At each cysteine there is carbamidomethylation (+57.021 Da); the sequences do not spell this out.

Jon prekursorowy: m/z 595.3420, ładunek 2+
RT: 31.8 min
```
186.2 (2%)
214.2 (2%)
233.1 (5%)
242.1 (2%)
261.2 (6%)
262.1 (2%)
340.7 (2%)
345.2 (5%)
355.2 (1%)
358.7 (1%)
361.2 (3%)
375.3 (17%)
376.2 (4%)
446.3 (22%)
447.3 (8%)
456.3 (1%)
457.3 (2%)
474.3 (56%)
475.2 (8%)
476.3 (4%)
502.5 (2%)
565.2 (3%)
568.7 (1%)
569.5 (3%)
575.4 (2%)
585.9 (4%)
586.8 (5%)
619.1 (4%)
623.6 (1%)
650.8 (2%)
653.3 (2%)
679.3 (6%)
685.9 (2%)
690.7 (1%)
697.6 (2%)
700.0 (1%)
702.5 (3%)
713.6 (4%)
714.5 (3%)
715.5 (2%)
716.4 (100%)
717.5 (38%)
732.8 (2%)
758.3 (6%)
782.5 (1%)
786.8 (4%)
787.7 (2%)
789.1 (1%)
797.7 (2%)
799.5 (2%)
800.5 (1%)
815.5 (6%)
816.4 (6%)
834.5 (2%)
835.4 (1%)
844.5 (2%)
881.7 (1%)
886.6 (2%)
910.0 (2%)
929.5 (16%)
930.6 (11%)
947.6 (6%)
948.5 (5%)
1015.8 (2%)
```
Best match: FLNVPMTVIR
Posterior probability: 99%
Theoretical neutral mass: 1188.6689 Da; Mass error: +0.5 ppm; Bonds covered: 4 of 9; Order not shown by the fragments: F1-L2, P5-M6, T7-R10
Peak labels: 261.2 b2 | 375.3 b3 | 376.2 b3 isotope | 446.3 a4 | 474.3 b4 | 475.2 b4 isotope | 702.5 b6 | 716.4 y6 | 717.5 y6 isotope | 815.5 y7 | 929.5 y8 | 930.6 y8 isotope

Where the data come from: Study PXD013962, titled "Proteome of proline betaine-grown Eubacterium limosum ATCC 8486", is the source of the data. Sample origin: Eubacterium limosum. Conditions of this sample: strain: ATCC 8486; material: cells; medium: defined medium with 50 mM proline betaine; treatment: growth substrate proline betaine. Proteins were subjected to digestion with trypsin. Instrument = Orbitrap Fusion. Expect fragment mass errors of up to 0.5 m/z.